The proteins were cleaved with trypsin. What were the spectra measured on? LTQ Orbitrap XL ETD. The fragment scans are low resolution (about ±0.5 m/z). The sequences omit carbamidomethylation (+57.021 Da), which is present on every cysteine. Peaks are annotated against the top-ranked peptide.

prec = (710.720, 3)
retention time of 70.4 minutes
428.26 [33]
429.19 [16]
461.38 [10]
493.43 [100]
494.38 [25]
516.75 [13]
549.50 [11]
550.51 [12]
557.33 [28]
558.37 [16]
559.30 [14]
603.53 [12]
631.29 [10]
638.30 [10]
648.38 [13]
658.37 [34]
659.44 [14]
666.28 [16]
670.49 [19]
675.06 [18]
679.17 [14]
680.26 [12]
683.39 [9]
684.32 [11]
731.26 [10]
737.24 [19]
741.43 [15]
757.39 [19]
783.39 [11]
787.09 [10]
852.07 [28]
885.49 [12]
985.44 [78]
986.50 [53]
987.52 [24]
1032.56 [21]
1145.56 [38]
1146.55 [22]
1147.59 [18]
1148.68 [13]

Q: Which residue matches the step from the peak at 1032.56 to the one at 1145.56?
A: They sit 113.00 apart, and that matches leucine or isoleucine (L/I) (residue mass 113.08).

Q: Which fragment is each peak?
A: 428.26 y4, 557.33 y5 +E, 670.49 y6 +L, 741.43 y7 +A, 985.44 y9 +PM[Oxidation], 493.43 y9^2, 737.24 y13^2, 658.37 b6, 757.39 b7 +V, 885.49 b8 +Q, 1032.56 b9 +F, 516.75 b9^2, 1145.56 b10 +L, 852.07 b15^2, 659.44 b6 iso1, 986.50 y9 iso1, 1146.55 b10 iso1

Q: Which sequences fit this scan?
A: DKVMAIVQFLPM[Oxidation]ALEGPVR
Probability correct: 0.99
Next best: none

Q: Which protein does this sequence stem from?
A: Gim5A protein (TCDM_00118, V5BTC6), residues 16 to 34.